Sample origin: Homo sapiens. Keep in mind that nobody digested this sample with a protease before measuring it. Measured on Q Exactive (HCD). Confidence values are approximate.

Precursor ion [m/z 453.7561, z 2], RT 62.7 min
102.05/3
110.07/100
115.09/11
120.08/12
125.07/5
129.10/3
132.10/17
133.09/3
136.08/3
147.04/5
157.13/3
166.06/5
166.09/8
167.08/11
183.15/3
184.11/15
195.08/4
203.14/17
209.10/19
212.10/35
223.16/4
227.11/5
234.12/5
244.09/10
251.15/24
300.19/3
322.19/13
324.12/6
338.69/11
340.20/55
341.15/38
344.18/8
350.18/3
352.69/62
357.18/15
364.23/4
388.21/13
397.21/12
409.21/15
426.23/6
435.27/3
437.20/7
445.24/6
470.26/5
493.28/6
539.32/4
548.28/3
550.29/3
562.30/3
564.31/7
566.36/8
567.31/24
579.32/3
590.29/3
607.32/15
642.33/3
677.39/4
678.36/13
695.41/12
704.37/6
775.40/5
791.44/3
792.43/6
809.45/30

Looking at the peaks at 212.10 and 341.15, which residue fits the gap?
A residue mass of 129.04, that of glutamate (E), matches the observed gap of 129.05.

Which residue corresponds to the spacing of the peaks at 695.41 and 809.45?
The gap amounts to 114.04; the matching residue is asparagine (N) at residue mass 114.04.

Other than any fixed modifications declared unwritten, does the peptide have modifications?
No.

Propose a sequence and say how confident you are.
{"PNEIIHAL": "99%"}

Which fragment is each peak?
| m/z | ion |
|---|---|
| 132.10 | y1 +L |
| 203.14 | y2 +A |
| 340.20 | y3 +H |
| 566.36 | y5 +II |
| 695.41 | y6 +E |
| 809.45 | y7 +N |
| 212.10 | b2 +PN |
| 341.15 | b3 +E |
| 567.31 | b5 +II |
| 704.37 | b6 +H |
| 352.69 | b6++ |
| 775.40 | b7 +A |
| 388.21 | b7++ |
| 322.19 | y3-H2O |
| 435.27 | y4-H2O |
| 677.39 | y6-H2O |
| 791.44 | y7-H2O |
| 792.43 | y7-NH3 |
| 195.08 | b2-NH3 |
| 324.12 | b3-NH3 |
| 437.20 | b4-NH3 |
| 550.29 | b5-NH3 |
| 344.18 | b6-NH3++ |
| 184.11 | a2 |
| 539.32 | a5 |
| 445.24 | parent-NH3++ |
| 209.10 | internal HA |
| 223.16 | internal IH-CO |
| 244.09 | internal NE |
| 251.15 | internal IH |
| 357.18 | internal NEI |
| 364.23 | internal IIH |
| 470.26 | internal NEII |
| 493.28 | internal EIIH |
| 102.05 | immonium E |
| 110.07 | immonium H |

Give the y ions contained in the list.
y1, y2, y3, y5, y6 and y7.